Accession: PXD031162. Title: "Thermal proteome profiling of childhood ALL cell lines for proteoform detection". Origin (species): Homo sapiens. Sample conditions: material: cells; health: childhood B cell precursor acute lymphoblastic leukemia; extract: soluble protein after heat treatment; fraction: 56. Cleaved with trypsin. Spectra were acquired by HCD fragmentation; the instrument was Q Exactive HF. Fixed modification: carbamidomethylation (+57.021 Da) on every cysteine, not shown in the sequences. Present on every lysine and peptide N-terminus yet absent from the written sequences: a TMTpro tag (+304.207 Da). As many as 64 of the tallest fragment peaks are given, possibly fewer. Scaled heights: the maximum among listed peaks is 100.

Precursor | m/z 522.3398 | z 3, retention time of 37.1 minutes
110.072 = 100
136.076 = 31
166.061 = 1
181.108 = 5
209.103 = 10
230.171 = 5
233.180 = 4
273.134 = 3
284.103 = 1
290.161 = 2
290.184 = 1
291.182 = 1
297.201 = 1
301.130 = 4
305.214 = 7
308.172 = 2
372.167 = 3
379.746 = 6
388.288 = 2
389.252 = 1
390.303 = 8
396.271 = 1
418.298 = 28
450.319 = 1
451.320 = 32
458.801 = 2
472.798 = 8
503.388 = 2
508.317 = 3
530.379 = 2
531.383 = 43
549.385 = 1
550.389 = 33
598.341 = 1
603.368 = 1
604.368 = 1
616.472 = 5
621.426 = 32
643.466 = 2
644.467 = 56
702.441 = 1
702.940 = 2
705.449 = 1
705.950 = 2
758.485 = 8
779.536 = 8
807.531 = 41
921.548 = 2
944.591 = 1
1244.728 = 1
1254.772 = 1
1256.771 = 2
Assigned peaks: 451.320 (y1 +K) | 550.389 (y2 +V) | 621.426 (y3 +A) | 758.485 (y4 +H) | 379.746 (y4^2) | 921.548 (y5 +Y) | 418.298 (b1 +I) | 531.383 (b2 +L) | 644.467 (b3 +L) | 807.531 (b4 +Y) | 944.591 (b5 +H) | 472.798 (b5^2) | 508.317 (b6^2 +A) | 390.303 (a1) | 503.388 (a2) | 616.472 (a3) | 779.536 (a4) | 181.108 (int. HA-CO) | 209.103 (int. HA) | 273.134 (int. YH-CO) | 301.130 (int. YH) | 308.172 (int. HAV) | 372.167 (int. YHA) | 110.072 (H immonium) | 136.076 (Y immonium) | 305.214 (tag ion)
Proposed sequence: ILLYHAVK
Assignment confidence: very high, 99%
Mods: only the fixed ones | Molecular formula: C63[13C]14H127N13[15N]4O16 | Share of listed intensity explained: 92% | Bond coverage: 7 of 7 | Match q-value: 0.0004 | From protein: Lipopolysaccharide-responsive and beige-like anchor protein (LRBA, P50851) | Residues: 896-903 | Organism: Homo sapiens | Order not fixed by the main ion series: none